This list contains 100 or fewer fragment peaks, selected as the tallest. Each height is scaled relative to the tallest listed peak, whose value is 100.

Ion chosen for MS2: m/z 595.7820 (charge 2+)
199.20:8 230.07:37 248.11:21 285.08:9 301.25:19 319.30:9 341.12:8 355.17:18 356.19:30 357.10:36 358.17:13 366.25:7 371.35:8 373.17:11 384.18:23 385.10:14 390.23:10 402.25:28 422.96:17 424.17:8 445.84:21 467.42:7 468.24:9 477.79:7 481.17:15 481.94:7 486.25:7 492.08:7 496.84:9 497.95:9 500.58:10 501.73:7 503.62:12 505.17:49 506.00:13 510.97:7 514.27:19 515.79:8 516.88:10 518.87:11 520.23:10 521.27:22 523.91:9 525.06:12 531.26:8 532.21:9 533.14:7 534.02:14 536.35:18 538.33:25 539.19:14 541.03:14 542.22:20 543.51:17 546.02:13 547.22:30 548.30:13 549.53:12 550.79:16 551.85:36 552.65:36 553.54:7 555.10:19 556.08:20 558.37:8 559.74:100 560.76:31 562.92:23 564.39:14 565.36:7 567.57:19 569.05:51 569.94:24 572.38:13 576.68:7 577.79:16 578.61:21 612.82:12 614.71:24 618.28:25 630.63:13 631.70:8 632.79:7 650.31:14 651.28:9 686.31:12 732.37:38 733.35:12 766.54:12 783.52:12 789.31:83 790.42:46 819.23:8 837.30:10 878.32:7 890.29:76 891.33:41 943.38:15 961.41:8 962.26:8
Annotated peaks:
  230.07 b2
  248.11 y2
  373.17 y4-NH3
  384.18 b4-H2O
  390.23 y4
  402.25 b4
  445.84 y9++
  481.17 y10++
  505.17 y5
  506.00 y5 isotope
  618.28 y6
  686.31 b7
  732.37 y7
  733.35 y7 isotope
  789.31 y8
  790.42 y8 isotope
  890.29 y9
  891.33 y9 isotope
  943.38 b10
  961.41 y10
Putative peptide: D(cam)GATGNIDAATK
Confidence in the match: 0.40
Other possibilities: (cam)-DGATGNIDAATK - 0.20
The peaks do not settle the modification site.
Precursor neutral mass: 1189.549 Da

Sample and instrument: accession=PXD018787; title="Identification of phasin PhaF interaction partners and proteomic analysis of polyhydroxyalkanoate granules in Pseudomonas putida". The origin of the sample is Pseudomonas putida KT2440. Sample conditions: strain: KT2440; material: PHA granules; medium: M63 nitrogen-limited minimal medium with 15 mM sodium octanoate; time: 24 hours; extract: glycerol gradient granule isolation. The protein sample was treated with trypsin for digestion. Instrument = LTQ Orbitrap Velos; fragmentation = CID. Fragment masses are of low resolution, good to about 0.5 m/z.